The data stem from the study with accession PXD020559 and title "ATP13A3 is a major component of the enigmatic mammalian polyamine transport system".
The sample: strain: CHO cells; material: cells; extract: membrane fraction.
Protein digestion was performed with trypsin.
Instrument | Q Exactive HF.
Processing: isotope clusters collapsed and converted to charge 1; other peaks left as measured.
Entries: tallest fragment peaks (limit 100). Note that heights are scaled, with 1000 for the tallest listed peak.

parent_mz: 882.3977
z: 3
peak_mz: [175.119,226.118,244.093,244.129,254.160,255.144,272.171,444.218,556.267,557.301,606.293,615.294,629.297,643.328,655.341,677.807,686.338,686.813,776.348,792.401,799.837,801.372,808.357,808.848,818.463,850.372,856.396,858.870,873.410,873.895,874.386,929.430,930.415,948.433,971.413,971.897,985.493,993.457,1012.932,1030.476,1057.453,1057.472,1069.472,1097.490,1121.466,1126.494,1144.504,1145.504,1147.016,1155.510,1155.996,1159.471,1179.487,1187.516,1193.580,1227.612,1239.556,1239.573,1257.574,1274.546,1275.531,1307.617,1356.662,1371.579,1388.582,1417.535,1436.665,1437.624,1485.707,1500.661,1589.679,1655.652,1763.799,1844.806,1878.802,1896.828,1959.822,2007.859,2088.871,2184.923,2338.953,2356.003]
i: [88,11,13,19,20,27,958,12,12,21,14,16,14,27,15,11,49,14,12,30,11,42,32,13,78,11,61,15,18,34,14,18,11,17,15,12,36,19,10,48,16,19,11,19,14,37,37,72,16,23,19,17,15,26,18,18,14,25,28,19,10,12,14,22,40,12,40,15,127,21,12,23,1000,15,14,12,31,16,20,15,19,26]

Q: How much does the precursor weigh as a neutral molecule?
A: By the relation M = (m/z − 1.00728) × 3, M is 2644.171 Da.

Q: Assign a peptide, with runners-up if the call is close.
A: KDTQM[+15.9949]VHSNSLNEDTQDELGDPR
P(correct): 99%

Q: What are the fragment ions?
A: 175.119 = y1; 226.118 = b2-H2O; 244.093 = int(NE); 244.129 = b2; 254.160 = y2-H2O; 255.144 = y2-NH3; 272.171 = y2; 444.218 = y4; 557.301 = y5; 629.297 = b11^2+; 655.341 = b6-CH4SO; 677.807 = b12-NH3^2+; 686.338 = y6; 792.401 = b7-CH4SO; 799.837 = b14-NH3^2+; 801.372 = y7; 808.357 = b14^2+; 850.372 = b15-NH3^2+; 856.396 = b7; 858.870 = b15^2+; 929.430 = y8; 971.413 = b17-H2O^2+; 971.897 = b17-NH3^2+; 1030.476 = y9; 1057.472 = b9; 1126.494 = b10-H2O; 1144.504 = b10; 1145.504 = y10; 1187.516 = b21^2+; 1193.580 = b11-CH4SO; 1239.573 = b11-H2O; 1257.574 = b11; 1274.546 = y11; 1388.582 = y12; 1436.665 = b13-CH4SO; 1500.661 = b13; 1844.806 = b16; 1959.822 = b17; 2088.871 = b18; 2184.923 = b19-NH3; 2356.003 = b21-H2O

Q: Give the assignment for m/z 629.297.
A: The annotation at m/z 629.297 is b11^2+, which stands for the first 11 residues (KDTQMVHSNSL), charge 2+.

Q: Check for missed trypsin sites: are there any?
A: It contains 1, located after K1.

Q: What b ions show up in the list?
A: b2, b7, b9, b10, b11, b13, b14, b15, b16, b17, b18 and b21.